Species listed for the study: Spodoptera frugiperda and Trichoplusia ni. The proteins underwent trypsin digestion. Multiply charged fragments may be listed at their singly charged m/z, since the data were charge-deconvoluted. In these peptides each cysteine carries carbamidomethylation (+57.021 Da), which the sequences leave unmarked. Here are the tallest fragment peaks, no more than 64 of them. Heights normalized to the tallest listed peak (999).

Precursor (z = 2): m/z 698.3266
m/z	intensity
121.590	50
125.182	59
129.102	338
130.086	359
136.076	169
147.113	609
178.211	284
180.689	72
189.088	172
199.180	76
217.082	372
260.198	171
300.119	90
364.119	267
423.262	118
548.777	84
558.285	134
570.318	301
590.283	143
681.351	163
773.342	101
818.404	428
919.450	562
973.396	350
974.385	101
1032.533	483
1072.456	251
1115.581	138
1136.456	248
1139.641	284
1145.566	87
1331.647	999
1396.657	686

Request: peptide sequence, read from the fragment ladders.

Since the precursor at m/z 698.3266 has charge 2+, its neutral mass is 1394.639 Da.

y ions read from the C-terminal end; the starting point is water plus a proton (19.018):
y1 147.113: +128.095 = K
y2 260.198: +113.085 = L/I
y3 423.262: +163.064 = Y
y5 681.351: +258.089 = a gap consistent with E + E
y6 818.404: +137.053 = H
y7 919.450: +101.046 = T
y8 1032.533: +113.083 = L/I
From the end of the y ladder to the whole peptide (MH+): 363.11 = a stretch of undetermined residues

We read the b series from the N-terminus, starting from a proton (1.007):
b2 217.082: +216.075 = maybe D + T, or E + S; order not shown
b3 364.119: +147.037 = M(+15.99)
b? 973.396: +609.277 = a stretch of undetermined residues
b? 1136.456: +163.060 = Y
Difference between MH+ less water and the last b ion: 241.18 = maybe K + L/I; order not shown

Result: <gap 216.075>M[Oxidation]LTH<gap 258.089>YLK, incomplete where a mass is shown. L stands for leucine or isoleucine, which have the same mass.

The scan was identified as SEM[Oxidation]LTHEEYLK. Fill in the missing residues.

216.075 = SE (calculated 216.075)
258.089 = EE (calculated 258.085)
The peptide's calculated mass is 1394.639 Da.

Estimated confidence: very strong
Marked peaks: 147.113 -> y1 | 260.198 -> y2 | 423.262 -> y3 | 681.351 -> y5 | 818.404 -> y6 | 919.450 -> y7 | 1032.533 -> y8 | 590.283 -> y9++ | 217.082 -> b2 | 364.119 -> b3 | 973.396 -> b8 | 1136.456 -> b9 | 129.102 -> y1-H2O | 130.086 -> y1-NH3 | 1115.581 -> y9-CH4SO | 300.119 -> b3-CH4SO | 1072.456 -> b9-CH4SO | 189.088 -> a2 | 136.076 -> immonium Y